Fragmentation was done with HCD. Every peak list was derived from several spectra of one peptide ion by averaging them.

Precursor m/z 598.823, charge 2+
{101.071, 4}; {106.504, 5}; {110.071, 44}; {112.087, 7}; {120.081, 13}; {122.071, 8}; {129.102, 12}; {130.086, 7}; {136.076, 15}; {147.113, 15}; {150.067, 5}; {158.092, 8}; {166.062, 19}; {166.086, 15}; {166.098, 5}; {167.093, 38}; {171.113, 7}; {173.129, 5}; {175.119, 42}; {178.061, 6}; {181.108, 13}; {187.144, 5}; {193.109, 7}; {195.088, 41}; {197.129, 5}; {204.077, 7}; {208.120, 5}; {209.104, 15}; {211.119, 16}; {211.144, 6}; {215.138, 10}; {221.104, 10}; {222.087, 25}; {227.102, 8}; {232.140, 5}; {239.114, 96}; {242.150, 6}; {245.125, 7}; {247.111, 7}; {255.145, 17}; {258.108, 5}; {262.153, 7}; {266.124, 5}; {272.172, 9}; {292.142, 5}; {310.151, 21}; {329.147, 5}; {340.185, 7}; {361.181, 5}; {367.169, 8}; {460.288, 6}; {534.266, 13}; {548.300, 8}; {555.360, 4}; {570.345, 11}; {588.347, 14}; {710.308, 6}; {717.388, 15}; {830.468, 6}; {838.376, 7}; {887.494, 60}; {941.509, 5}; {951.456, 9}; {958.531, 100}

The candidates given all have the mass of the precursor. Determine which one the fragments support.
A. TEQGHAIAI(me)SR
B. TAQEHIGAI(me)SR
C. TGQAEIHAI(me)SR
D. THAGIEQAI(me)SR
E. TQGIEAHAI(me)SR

(D)

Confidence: secure, 99%
Ion assignments: 958.531: y(9); 239.114: b(2); 887.494: y(8); 110.071: H immonium; 175.119: y(1); 310.151: b(3); 211.119: a(2); 209.104: int HA; 717.388: y(6); 588.347: y(5); 181.108: int HA-CO; 215.138: int I(me)S; 221.104: b(2)-H2O; 158.092: y(1)-NH3; 548.300: y(10)++; 367.169: b(4); 262.153: y(2); 245.125: y(2)-NH3; 112.087: R-NH3 immonium; 171.113: int GI; 242.150: int AGI; 460.288: y(4); 830.468: y(7); 292.142: b(3)-H2O; 258.108: int EQ; 329.147: int EQA; 187.144: int I(me)S-CO; 266.124: int HAG; 941.509: y(9)-NH3; 197.129: int I(me)S-H2O; 101.071: Q immonium